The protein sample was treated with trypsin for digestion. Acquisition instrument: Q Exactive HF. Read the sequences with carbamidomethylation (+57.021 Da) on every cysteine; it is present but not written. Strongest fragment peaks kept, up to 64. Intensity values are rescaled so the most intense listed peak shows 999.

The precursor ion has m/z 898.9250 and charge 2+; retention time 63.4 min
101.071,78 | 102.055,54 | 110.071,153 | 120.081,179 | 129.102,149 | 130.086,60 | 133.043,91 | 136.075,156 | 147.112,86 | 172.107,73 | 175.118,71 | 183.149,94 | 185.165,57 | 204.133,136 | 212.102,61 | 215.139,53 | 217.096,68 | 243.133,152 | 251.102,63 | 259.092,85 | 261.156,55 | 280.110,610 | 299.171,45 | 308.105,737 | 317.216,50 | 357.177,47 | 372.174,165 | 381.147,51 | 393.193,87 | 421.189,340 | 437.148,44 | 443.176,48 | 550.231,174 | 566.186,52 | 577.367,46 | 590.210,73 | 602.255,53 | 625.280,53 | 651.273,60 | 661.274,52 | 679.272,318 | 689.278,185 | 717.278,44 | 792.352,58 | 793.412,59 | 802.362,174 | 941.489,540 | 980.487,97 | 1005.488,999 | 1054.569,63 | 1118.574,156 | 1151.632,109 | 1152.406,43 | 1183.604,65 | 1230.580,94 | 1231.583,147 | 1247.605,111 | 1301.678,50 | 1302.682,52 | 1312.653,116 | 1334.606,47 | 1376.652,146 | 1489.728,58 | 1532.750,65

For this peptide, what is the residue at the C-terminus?
That is lysine (K).

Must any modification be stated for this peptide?
Yes, the peptide has oxidation on M11.

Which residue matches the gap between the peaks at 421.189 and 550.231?
Difference 129.042, in line with glutamate (E) (residue mass 129.043).

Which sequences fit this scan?
1. CFIEEIPDETM(+15.99)VIGK	99%

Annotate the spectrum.
102.055 -> imm(E); 120.081 -> imm(F); 129.102 -> y1-H2O; 130.086 -> y1-NH3; 133.043 -> a1; 147.112 -> y1; 204.133 -> y2; 215.139 -> internal-IE-CO; 243.133 -> internal-IE; 259.092 -> internal-EE; 261.156 -> internal-FI; 280.110 -> a2; 308.105 -> b2; 317.216 -> y3; 372.174 -> internal-IEE; 393.193 -> a3; 421.189 -> b3; 443.176 -> internal-PDET; 550.231 -> b4; 590.210 -> internal-PDETM(+15.99); 651.273 -> a5; 679.272 -> b5; 689.278 -> internal-PDETM(+15.99)V; 792.352 -> b6; 793.412 -> y7; 941.489 -> y9-CH4SO; 1005.488 -> y9; 1054.569 -> y10-CH4SO; 1118.574 -> y10; 1230.580 -> y11-NH3; 1247.605 -> y11; 1312.653 -> y12-CH4SO; 1376.652 -> y12; 1489.728 -> y13

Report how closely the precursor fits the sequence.
Error in ppm: -1.0 (calculated m/z 898.9259).

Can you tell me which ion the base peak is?
Assignment for m/z 1005.488: y9, i.e. the last 9 residues (PDETMVIGK), charge 1+.

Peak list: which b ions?
b2, b3, b4, b5 and b6.

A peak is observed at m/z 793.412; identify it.
The signal at m/z 793.412 is annotated y7: the last 7 residues (ETMVIGK), charge 1+.